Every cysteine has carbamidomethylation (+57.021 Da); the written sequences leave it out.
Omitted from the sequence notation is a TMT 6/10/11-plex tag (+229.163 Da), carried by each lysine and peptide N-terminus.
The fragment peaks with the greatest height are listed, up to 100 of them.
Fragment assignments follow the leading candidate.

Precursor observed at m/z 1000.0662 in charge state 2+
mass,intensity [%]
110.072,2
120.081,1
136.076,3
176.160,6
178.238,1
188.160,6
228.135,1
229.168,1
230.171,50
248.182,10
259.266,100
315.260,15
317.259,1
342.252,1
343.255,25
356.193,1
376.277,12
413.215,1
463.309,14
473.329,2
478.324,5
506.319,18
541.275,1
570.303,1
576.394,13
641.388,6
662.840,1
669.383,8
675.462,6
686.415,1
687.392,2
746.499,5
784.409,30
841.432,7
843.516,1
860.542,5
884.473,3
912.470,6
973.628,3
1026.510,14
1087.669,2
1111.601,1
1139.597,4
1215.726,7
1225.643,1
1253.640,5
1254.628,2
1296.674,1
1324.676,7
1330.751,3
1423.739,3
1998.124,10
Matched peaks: 376.277: y1 +K, 463.309: y2 +S, 576.394: y3 +L, 675.462: y4 +V, 746.499: y5 +A, 860.542: y6 +N, 973.628: y7 +L, 1087.669: y8 +N, 1215.726: y10 +GA, 1330.751: y11 +D, 343.255: b1 +L, 506.319: b2 +Y, 669.383: b3 +Y, 784.409: b4 +D, 841.432: b5 +G, 912.470: b6 +A, 1026.510: b7 +N, 1139.597: b8 +L, 1253.640: b9 +N, 1324.676: b10 +A, 1423.739: b11 +V, 843.516: y6-17, 315.260: a1, 478.324: a2, 641.388: a3, 884.473: a6, 1111.601: a8, 1225.643: a9, 1296.674: a10, 228.135: internal-NL, 356.193: internal-GANL, 413.215: internal-ANLN, 136.076: Y immonium, 230.171: tag ion
Top candidate: LYYDGANLNAVLSK, probability 99%
Mods: only the fixed ones
Precursor error: -0.7 ppm
Intensity explained: 66%
Source protein: Probable glycine dehydrogenase (decarboxylating) subunit 2 (gcvPB, P54377)
Position in protein: 243-256
Organism: Bacillus subtilis
Residues the ladder does not order: none

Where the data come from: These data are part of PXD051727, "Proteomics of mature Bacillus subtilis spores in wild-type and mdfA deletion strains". Material from Bacillus subtilis PY79 was analysed. Recorded for this sample: strain: PY79; material: mature spores; extract: high pH reversed-phase peptide fraction; fraction: 6. The peptides result from digestion with trypsin. Note that the instrument was Orbitrap Fusion.